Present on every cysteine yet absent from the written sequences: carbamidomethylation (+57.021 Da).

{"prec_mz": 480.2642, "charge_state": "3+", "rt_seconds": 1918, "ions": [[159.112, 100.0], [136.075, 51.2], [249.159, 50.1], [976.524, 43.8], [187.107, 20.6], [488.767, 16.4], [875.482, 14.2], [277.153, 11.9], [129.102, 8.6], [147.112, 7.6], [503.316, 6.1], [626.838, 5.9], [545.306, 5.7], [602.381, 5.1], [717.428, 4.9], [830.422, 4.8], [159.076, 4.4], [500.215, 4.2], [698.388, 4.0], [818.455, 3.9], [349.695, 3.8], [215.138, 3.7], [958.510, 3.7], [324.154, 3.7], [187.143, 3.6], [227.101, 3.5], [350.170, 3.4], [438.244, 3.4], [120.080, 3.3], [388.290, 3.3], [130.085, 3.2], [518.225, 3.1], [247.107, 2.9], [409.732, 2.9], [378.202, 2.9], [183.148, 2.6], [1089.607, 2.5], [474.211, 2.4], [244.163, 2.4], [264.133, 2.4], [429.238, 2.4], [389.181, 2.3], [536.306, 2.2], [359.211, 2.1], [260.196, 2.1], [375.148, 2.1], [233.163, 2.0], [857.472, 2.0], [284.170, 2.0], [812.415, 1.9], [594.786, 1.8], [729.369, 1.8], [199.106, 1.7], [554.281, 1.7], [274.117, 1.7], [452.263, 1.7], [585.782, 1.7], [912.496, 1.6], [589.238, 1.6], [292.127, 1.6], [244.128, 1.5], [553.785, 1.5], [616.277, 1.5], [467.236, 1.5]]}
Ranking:
- SVYITGTDVDKLK: 99%
Calculated mass: 1437.7715 Da
Explained intensity: 84%
Backbone bonds with an ion: 11 of 12
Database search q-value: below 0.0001
Source protein: FACT complex subunit ssrp1-B (hmg-3, O01683)
Protein's organism: Caenorhabditis elegans
Observed mass: 1437.771 Da
Order not shown by the fragments: S1-V2
What each peak is:
a2 159.112
imm Y 136.075
internal-YI-CO 249.159
y9 976.524
b2 187.107
y9 2+ 488.767
y8 875.482
internal-YI 277.153
y1-H2O 129.102
y1 147.112
y4 503.316
y11 2+ 626.838
y10 2+ 545.306
y5 602.381
internal-TG 159.076
y7 818.455
internal-IT 215.138
y9-H2O 958.510
internal-IT-CO 187.143
b3 350.170
y8 2+ 438.244
y3 388.290
y1-NH3 130.085
y7 2+ 409.732
internal-YIT 378.202
y10 1089.607
y8-H2O 2+ 429.238
y10-H2O 2+ 536.306
y6 2+ 359.211
y2 260.196
internal-TGTD 375.148
y8-H2O 857.472
internal-DK 244.128

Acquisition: Material from Caenorhabditis elegans was analysed. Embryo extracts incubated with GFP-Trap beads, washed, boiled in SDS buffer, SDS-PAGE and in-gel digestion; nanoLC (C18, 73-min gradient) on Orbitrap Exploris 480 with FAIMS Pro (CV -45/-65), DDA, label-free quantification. The sample was digested using trypsin. Instrument: Orbitrap Exploris 480 (fragmentation by HCD).